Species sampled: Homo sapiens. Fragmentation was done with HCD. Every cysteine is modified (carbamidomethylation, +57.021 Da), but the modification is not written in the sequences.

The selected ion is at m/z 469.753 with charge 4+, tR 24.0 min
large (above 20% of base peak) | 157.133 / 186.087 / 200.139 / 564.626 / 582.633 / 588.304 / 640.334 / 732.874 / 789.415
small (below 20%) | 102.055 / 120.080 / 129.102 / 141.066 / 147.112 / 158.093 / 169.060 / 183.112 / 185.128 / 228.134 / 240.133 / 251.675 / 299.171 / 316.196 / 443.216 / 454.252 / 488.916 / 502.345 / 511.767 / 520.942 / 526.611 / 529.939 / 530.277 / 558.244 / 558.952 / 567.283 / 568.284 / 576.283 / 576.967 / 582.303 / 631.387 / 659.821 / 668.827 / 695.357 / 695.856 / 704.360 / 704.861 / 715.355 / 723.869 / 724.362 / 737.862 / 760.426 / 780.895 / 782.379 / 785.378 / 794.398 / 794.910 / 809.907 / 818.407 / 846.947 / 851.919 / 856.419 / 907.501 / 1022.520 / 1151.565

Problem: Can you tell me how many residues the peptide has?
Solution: It contains 16 residues.

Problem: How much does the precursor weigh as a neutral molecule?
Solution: The expression (m/z − 1.00728) × 4 evaluates to 1874.983 Da.

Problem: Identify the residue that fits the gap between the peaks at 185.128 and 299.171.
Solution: Gap of 114.043 observed, consistent with residue mass 114.043 for asparagine (N).

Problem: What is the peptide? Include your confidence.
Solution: LANIGQKEDFEEARKK - confident

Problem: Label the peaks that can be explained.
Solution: 102.055 (E immonium) | 120.080 (F immonium) | 129.102 (y1-H2O) | 147.112 (y1) | 157.133 (a2) | 158.093 (internal AN-CO) | 185.128 (b2) | 186.087 (internal AN) | 200.139 (internal NI-CO) | 228.134 (internal NI) | 251.675 (y4(2+)) | 299.171 (b3) | 316.196 (y5(2+)) | 454.252 (y7(2+)) | 488.916 (y12(3+)) | 502.345 (y4) | 511.767 (y8(2+)) | 526.611 (y13(3+)) | 564.626 (y14(3+)) | 567.283 (y9-H2O(2+)) | 576.283 (y9(2+)) | 588.304 (y15(3+)) | 631.387 (y5) | 640.334 (y10(2+)) | 695.357 (y11-H2O(2+)) | 695.856 (y11-NH3(2+)) | 704.360 (y11(2+)) | 704.861 (y11(2+) 13C) | 723.869 (y12-H2O(2+)) | 724.362 (y12-NH3(2+)) | 732.874 (y12(2+)) | 760.426 (y6) | 780.895 (y13-NH3(2+)) | 789.415 (y13(2+)) | 907.501 (y7) | 1022.520 (y8) | 1151.565 (y9)